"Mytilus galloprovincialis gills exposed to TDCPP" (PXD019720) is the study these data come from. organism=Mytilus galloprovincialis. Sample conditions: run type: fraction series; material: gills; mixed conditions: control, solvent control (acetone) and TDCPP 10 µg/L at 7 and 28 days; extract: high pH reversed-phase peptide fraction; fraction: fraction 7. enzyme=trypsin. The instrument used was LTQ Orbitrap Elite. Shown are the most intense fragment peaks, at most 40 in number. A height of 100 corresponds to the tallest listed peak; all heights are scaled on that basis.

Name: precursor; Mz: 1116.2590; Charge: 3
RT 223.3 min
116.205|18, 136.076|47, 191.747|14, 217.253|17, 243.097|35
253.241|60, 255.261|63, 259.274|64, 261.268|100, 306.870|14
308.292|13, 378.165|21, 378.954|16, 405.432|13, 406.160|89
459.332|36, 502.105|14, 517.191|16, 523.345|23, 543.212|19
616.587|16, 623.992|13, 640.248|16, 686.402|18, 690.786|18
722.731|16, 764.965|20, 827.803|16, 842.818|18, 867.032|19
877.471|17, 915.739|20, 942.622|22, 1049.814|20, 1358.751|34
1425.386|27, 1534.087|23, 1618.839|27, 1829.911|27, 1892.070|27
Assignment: [Acetyl]-AEYLASIFGTEK[TMT6plex]DK[TMT6plex]VNC[Carbamidomethyl]SFYFK[TMT6plex] - possible, 60%
Interpreted peaks: 406.160 = b3, 136.076 = Y immonium, 243.097 = b2, 523.345 = y2, 378.165 = a3, 686.402 = y3